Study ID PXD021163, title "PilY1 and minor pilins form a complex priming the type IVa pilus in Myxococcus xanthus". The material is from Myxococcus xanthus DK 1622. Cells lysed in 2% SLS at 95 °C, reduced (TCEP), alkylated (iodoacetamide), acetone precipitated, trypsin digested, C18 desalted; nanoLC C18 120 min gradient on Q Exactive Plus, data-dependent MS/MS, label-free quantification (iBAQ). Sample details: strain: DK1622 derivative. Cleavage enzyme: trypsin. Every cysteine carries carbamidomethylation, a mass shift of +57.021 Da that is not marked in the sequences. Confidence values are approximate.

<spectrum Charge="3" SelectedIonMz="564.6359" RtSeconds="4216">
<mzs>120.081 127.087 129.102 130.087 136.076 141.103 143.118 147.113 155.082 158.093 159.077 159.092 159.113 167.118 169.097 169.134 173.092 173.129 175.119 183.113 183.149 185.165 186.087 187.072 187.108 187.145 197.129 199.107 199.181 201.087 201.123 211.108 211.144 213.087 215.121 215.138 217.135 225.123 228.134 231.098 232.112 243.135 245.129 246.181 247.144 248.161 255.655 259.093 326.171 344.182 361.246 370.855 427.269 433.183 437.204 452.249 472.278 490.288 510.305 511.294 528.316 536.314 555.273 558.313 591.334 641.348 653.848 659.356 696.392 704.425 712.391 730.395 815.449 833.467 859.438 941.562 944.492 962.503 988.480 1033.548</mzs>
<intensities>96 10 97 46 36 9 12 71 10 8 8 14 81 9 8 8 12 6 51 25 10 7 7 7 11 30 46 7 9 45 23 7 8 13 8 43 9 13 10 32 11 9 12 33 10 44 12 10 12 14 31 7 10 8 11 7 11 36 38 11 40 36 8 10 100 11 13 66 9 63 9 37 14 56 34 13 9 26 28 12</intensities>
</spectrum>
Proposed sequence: KANLTMAEELTELTK
Conf.: high, 99%
PTMs: none
Monoisotopic mass: 1690.8811 Da
Error: +2.8 ppm
Intensity explained: 66%
Backbone bonds with an ion: 11 of 14
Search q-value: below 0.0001
Neutral mass: 1690.886 Da
Ions assigned:
147.113  y1 +K
248.161  y2 +T
361.246  y3 +L
490.288  y4 +E
591.334  y5 +T
704.425  y6 +L
833.467  y7 +E
962.503  y8 +E
1033.548  y9 +A
427.269  b4
528.316  b5 +T
659.356  b6 +M
730.395  b7 +A
859.438  b8 +E
988.480  b9 +E
129.102  y1-18
130.087  y1-17
472.278  y4-18
815.449  y7-18
944.492  y8-18
183.113  b2-17
510.305  b5-18
511.294  b5-17
255.655  b5-18^2
641.348  b6-18
712.391  b7-18
158.093  int(AN-28)
173.092  int(AE-28)
186.087  int(AN)
187.145  int(LT-28)
197.129  int(LT-18)
201.087  int(AE)
213.087  int(TE-18)
215.138  int(LT)
225.123  int(EL-18)
228.134  int(NL)
231.098  int(TE)
243.135  int(EL)
259.093  int(EE)
326.171  int(ELT-18)
344.182  int(ELT)